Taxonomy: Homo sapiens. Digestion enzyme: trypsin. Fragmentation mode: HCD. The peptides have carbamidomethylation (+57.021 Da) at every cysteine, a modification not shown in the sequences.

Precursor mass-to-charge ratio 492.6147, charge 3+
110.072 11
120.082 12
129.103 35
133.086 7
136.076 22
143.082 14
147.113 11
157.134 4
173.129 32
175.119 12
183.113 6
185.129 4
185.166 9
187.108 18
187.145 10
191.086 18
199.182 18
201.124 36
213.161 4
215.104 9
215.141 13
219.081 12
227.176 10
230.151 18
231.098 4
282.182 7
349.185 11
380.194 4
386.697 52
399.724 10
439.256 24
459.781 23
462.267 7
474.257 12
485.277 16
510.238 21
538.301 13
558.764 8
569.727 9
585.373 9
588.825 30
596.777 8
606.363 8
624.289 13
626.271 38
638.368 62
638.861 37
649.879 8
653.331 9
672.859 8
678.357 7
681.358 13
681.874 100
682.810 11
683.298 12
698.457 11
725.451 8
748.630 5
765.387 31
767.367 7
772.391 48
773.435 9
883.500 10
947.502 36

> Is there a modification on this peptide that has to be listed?
Yes, it is modified: oxidation on M12.

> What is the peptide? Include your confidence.
LSVTKPVLQSTM[Oxidation]R, 0.99

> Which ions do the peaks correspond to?
y1 = 175.12; y4 = 510.24; y8 = 947.50; y8^2 = 474.26; y9^2 = 538.30; y10^2 = 588.83; y11^2 = 638.37; y12^2 = 681.87; b2 = 201.12; b7 = 725.45; y8-CH4SO = 883.50; y11-CH4SO^2 = 606.36; y12-CH4SO^2 = 649.88; y12-H2O^2 = 672.86; b2-H2O = 183.11; b3-H2O = 282.18; a2 = 173.13

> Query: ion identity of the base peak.
mz=681.874; ion=y12^2; description=the last 12 residues (SVTKPVLQSTMR), charge 2+

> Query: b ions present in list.
b2 and b7.